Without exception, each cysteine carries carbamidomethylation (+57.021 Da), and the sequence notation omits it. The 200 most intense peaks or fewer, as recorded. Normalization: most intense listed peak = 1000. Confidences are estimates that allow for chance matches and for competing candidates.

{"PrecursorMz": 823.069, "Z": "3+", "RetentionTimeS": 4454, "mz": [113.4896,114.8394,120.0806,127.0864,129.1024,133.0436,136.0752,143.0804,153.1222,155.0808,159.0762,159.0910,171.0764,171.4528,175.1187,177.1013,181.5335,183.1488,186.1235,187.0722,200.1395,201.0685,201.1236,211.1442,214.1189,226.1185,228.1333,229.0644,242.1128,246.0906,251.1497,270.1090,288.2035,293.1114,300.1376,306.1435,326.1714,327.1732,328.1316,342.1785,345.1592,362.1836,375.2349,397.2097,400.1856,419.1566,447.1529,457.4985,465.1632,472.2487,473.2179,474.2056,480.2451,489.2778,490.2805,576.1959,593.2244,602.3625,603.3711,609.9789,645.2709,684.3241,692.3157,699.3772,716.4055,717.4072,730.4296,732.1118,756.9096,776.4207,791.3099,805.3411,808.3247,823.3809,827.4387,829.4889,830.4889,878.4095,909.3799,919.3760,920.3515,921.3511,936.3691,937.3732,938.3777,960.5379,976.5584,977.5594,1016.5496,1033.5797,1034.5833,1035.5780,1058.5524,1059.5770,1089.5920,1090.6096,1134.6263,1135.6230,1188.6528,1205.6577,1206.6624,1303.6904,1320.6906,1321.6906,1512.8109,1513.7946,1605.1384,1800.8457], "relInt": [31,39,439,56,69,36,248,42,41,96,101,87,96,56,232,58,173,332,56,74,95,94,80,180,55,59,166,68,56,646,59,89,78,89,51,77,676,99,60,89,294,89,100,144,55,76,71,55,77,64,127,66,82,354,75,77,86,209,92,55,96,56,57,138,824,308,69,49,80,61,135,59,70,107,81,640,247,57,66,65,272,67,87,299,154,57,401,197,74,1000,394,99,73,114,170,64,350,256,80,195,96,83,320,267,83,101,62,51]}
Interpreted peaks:
immonium F	120.08
immonium Y	136.08
internal TG	159.08
y1	175.12
internal PI-CO	183.15
internal NV-CO	186.12
internal DA	187.07
internal VQ-CO	200.14
internal SL	201.12
internal PI	211.14
internal NV	214.12
internal VQ	228.13
b2-NH3	229.06
b2	246.09
y2	288.20
internal YE	293.11
internal TGF	306.14
internal PID	326.17
internal PID 13C	327.17
b3-NH3	328.13
internal NVQ	342.18
b3	345.16
y3	375.23
internal PIDA	397.21
internal VQGD	400.19
internal GDYE	465.16
y4-NH3	472.25
b4	473.22
y4	489.28
y4 13C	490.28
y5	602.36
y5 13C	603.37
b6	645.27
y6-NH3	699.38
y6	716.41
y6 13C	717.41
y14-H2O^2	756.91
b7-NH3	791.31
b7	808.32
y7	829.49
y7 13C	830.49
a8	909.38
b8-NH3	920.35
b8-NH3 13C	921.35
b8	937.37
b8 13C	938.38
y8	976.56
y8 13C	977.56
y9-NH3	1016.55
y9	1033.58
y9 13C	1034.58
y9 13C2	1035.58
y10	1134.63
y10 13C	1135.62
y11	1205.66
y11 13C	1206.66
y12	1320.69
y12 13C	1321.69
y14-H2O	1512.81
y14-NH3	1513.79
Call: MNVQGDYEPIDATGFININSLR
Confidence in the match: 99%
PTMs: none; Chemical formula: C107H167N29O36S; Monoisotopic mass: 2466.1849 Da; Explained intensity: 79%; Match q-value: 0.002; Protein's organism: Mus musculus; Neutral mass: 2466.185 Da; Cleavage: one end was not made by the enzyme

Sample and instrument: The sample analysed here came from Mus musculus. Recorded for this sample: material: liver extracellular matrix scaffold; genotype: wild type (Mfap2+/+ littermate); treatment: carbon tetrachloride (CCl4) injection; time: 8 weeks of CCl4; extract: decellularized insoluble matrix, in-solution digest. Digestion of the proteins employed trypsin. The instrument was LTQ Orbitrap Elite, and the fragmentation method was HCD.